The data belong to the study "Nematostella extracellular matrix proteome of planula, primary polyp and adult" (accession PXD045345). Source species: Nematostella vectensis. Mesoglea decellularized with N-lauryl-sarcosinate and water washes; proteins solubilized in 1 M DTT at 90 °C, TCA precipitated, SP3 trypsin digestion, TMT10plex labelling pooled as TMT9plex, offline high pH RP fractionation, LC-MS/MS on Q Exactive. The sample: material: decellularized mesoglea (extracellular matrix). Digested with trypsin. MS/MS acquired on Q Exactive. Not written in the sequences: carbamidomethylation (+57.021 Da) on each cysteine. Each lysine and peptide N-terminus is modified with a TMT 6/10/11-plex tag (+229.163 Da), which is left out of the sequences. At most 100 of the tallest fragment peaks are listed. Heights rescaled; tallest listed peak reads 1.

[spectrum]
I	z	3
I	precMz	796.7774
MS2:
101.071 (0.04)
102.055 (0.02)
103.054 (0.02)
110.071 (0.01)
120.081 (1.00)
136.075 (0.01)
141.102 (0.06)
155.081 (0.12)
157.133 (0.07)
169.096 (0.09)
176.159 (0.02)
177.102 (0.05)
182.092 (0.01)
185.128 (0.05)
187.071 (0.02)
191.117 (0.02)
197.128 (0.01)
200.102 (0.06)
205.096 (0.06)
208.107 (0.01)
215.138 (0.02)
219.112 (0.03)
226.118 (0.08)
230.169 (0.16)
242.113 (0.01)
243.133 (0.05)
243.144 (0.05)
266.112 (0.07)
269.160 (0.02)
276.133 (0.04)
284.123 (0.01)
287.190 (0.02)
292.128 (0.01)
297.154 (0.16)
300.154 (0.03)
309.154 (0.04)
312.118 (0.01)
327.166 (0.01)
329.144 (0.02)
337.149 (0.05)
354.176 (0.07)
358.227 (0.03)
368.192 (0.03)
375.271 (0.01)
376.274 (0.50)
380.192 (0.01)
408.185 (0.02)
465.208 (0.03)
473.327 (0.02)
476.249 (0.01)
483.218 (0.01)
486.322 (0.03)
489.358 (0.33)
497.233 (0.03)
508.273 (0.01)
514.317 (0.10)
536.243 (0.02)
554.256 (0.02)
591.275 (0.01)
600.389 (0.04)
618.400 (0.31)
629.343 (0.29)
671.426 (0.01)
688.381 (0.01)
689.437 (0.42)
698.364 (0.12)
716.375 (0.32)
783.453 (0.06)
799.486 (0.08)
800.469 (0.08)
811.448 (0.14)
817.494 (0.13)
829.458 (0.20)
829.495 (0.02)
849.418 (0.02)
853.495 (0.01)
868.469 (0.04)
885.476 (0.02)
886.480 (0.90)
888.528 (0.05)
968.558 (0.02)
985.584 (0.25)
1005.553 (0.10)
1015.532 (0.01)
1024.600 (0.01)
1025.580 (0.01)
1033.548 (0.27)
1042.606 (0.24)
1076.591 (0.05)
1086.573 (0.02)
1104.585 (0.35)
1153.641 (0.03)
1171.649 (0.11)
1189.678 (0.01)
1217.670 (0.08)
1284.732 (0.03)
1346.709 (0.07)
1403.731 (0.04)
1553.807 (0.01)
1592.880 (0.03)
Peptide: GAGVDSLGFAIEGPAQAEIK [firm]
Formula: C101[13C]8H176N24[15N]2O33 | Calculated mass: 2387.3102 Da | Precursor mass error: +0.1 ppm | Intensity explained: 93% | Cleavages seen: 18 of 19 | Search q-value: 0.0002 | Species: Nematostella vectensis | Observed mass: 2387.310 Da
Fragment matches: 120.081: imm(F) | 886.480: b8+ | 376.274: y1+ | 689.437: y4+ | 1104.585: b10+ | 489.358: y2+ | 716.375: b6+ | 618.400: y3+ | 629.343: b5+ | 1033.548: b9+ | 985.584: y7+ | 1042.606: y8+ | 829.458: b7+ | 230.169: tag ion | 297.154: int. PAQ | 811.448: b7-H2O+ | 817.494: y5+ | 155.081: int. GP | 698.364: b6-H2O+ | 1171.649: y9+ | 514.317: b4+ | 1005.553: a9+ | 169.096: int. PA | 1217.670: b11+ | 800.469: y5-NH3+ | 799.486: y5-H2O+ | 226.118: int. GPA | 266.112: int. EGP-H2O | 157.133: int. AI-CO | 354.176: int. GPAQ | 1346.709: b12+ | 141.102: int. PA-CO | 205.096: int. GF | 200.102: int. AQ | 185.128: int. AI | 1076.591: a10+ | 888.528: y6+ | 177.102: int. GF-CO | 243.133: int. IE | 276.133: int. GFA | 101.071: imm(Q) | 868.469: b8-H2O+ | 1403.731: b13+ | 600.389: y3-H2O+ | 486.322: a4+ | 358.227: b2+ | 1284.732: y10+ | 368.192: int. PAQA | 300.154: int. IEG | 1153.641: y9-H2O+ | 497.233: int. PAQAE | 219.112: int. FA | 1086.573: b10-H2O+ | 329.144: int. QAE | 968.558: y7-NH3+ | 102.055: imm(E) | 191.117: int. FA-CO | 287.190: b1+ | 215.138: int. IE-CO | 187.071: int. EG | 1025.580: y8-NH3+ | 688.381: a6+ | 284.123: int. EGP | 1189.678: a11+ | 671.426: y4-H2O+ | 1024.600: y8-H2O+ | 1553.807: b15-H2O+ | 1015.532: b9-H2O+